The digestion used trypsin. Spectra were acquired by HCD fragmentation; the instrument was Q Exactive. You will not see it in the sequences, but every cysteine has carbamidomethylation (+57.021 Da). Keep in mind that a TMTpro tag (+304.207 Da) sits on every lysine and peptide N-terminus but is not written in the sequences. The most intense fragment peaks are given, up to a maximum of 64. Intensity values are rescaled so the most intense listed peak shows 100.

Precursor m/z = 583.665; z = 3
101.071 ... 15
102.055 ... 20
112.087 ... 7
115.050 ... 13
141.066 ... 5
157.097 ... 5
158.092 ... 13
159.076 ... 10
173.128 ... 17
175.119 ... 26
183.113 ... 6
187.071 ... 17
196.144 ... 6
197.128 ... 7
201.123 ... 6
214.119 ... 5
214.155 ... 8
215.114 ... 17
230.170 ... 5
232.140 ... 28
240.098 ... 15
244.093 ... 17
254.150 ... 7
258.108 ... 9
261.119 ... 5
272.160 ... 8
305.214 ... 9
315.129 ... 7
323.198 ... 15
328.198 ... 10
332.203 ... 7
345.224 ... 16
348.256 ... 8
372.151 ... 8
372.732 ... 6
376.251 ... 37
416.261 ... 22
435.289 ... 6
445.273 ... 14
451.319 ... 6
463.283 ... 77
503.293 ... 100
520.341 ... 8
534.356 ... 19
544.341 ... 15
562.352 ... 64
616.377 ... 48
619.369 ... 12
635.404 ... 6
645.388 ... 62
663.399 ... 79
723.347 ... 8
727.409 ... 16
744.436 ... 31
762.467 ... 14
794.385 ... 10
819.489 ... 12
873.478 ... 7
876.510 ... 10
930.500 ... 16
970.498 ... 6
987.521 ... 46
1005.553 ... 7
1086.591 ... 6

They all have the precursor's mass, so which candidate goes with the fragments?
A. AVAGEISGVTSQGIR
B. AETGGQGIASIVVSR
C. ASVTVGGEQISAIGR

Choose C, ASVTVGGEQISAIGR. b and y ions with a match: 3 for A, 2 for B and 19 for C.

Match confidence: 0.99
Annotation: 101.071 (imm. Q), 102.055 (imm. E), 112.087 (imm. R-NH3), 115.050 (int(GG)), 141.066 (int(SA-H2O)), 157.097 (int(VG)), 158.092 (y1-NH3), 159.076 (int(SA)), 173.128 (int(VT-CO)), 175.119 (y1), 183.113 (int(VT-H2O)), 187.071 (int(GE)), 201.123 (int(VT)), 214.119 (int(VGG)), 215.114 (y2-NH3), 232.140 (y2), 240.098 (int(EQ-H2O)), 244.093 (int(GGE)), 254.150 (int(ISA-H2O)), 258.108 (int(EQ)), 272.160 (int(ISA)), 305.214 (tag ion), 315.129 (int(GEQ)), 328.198 (y3-NH3), 345.224 (y3), 348.256 (a1), 372.151 (int(GGEQ)), 376.251 (b1), 416.261 (y4), 435.289 (a2), 445.273 (b2-H2O), 463.283 (b2), 503.293 (y5), 534.356 (a3), 544.341 (b3-H2O), 562.352 (b3), 616.377 (y6), 635.404 (a4), 645.388 (b4-H2O), 663.399 (b4), 727.409 (y7-NH3), 744.436 (y7), 762.467 (b5), 819.489 (b6), 873.478 (y8), 876.510 (b7), 930.500 (y9), 970.498 (y10-NH3), 987.521 (y10), 1005.553 (b8), 1086.591 (y11)